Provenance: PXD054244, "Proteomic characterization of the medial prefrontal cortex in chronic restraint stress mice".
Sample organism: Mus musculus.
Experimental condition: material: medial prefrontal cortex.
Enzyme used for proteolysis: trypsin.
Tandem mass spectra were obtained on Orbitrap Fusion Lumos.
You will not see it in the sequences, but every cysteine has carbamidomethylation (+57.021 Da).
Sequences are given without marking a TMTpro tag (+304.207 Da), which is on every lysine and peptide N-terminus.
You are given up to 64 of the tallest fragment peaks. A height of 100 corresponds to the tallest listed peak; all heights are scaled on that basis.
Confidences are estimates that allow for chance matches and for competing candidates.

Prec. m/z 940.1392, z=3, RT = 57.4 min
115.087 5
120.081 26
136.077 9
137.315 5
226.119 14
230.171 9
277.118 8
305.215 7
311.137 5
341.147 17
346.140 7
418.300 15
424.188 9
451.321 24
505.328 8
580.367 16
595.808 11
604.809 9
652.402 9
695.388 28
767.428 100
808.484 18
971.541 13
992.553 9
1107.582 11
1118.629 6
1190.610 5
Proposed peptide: ISFDPQDTFESEFYLDEK, 99%
Chemical formula: C117[13C]14H190N22[15N]4O42
Fragment matches: F immonium = 120.081; Y immonium = 136.077; internal PQ = 226.119; internal FE = 277.118; intact tag = 305.215; internal DPQ = 341.147; b1 = 418.300; y1 = 451.321; b2 = 505.328; y2 = 580.367; b3 = 652.402; y3 = 695.388; b4 = 767.428; y4 = 808.484; y5 = 971.541; b6 = 992.553; b7 = 1107.582; b8-H2O = 1190.610